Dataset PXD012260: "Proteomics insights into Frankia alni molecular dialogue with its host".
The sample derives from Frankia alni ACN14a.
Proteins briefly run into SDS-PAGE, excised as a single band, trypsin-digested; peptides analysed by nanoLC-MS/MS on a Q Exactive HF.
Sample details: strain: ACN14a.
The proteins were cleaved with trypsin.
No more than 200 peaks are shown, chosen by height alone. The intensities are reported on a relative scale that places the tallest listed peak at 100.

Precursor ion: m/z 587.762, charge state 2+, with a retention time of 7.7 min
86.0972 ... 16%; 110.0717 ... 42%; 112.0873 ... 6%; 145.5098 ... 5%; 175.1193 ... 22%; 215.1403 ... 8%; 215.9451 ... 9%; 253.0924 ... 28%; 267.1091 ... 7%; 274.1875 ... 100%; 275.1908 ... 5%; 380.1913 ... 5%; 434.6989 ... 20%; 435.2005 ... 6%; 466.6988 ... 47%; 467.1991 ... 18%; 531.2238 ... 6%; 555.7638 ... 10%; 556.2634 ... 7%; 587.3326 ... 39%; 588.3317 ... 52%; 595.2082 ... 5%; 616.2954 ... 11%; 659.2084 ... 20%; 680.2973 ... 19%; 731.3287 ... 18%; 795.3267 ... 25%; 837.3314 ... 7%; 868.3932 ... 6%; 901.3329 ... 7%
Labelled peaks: 175.1193 (y1), 274.1875 (y2), 680.2973 (y6), 795.3267 (y7), 466.6988 (y8++), 531.2238 (y9++), 380.1913 (b3), 901.3329 (b8), 731.3287 (y7-CH4SO), 868.3932 (y8-CH4SO), 434.6989 (y8-CH4SO++), 837.3314 (b8-CH4SO), 215.1403 (a2), 555.7638 (p-CH4SO++), 253.0924 (int(HD)), 267.1091 (int(EH)), 86.0972 (imm. L/I), 110.0717 (imm. H), 112.0873 (imm. R-NH3), 275.1908 (y2 M+1), 435.2005 (y8-CH4SO++ M+1), 467.1991 (y8++ M+1), 556.2634 (p-CH4SO++ M+1)
Potential peptides: {"IEHDSM[Oxidation]GDVR": "very high, 99%"}
Elemental formula: C46H75N15O19S
Calculated mass: 1173.5084 Da
Intensity explained: 76%
Backbone bonds with an ion: 6 of 9
Taxon: Frankia alni